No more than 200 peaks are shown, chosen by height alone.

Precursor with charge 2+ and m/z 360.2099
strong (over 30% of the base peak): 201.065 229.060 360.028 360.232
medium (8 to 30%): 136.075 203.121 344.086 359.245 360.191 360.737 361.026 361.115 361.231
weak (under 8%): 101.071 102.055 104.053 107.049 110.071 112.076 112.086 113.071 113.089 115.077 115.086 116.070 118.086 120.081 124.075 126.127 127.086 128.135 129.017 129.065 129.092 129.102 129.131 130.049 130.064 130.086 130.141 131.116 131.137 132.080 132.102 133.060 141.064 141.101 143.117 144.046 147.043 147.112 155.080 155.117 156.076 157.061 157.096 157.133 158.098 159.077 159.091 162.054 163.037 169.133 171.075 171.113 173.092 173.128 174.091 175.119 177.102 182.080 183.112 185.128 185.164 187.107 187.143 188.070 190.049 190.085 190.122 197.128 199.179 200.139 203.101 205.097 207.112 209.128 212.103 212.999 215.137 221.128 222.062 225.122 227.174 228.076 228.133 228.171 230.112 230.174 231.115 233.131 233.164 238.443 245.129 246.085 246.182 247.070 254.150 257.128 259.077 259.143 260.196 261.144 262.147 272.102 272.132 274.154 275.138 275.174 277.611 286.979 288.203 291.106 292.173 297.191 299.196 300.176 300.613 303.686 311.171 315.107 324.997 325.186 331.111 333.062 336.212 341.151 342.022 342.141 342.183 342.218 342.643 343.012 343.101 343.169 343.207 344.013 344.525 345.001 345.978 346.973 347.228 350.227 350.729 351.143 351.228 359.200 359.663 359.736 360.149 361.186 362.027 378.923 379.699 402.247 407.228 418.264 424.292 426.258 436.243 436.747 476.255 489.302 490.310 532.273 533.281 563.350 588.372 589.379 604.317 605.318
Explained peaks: Imm-M at 104.053 | y1 at 132.102 | a2 at 203.121 | y2 at 260.196 | y3 at 347.228 | y4 at 418.264 | y5 at 489.302 | y5 M+1 at 490.310 | y6 at 588.372 | y6 M+1 at 589.379
First choice: MVAASKL (prob. 0.85); something unlisted (prob. 0.15)
Monoisotopic mass: 718.4047 Da
Precursor error: +0.7 ppm
Matched intensity: 5%
Measured neutral mass: 718.405 Da
Order not fixed by the main ion series: none

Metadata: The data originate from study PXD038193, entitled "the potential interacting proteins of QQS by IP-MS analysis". This one is from Arabidopsis thaliana. Conditions of this sample: material: anthers; time: flower stage 12-15; genotype: wild type; extract: anti-GFP immunoprecipitation. Proteolysis was carried out with trypsin. Fragmentation was carried out by HCD, with LTQ as the instrument.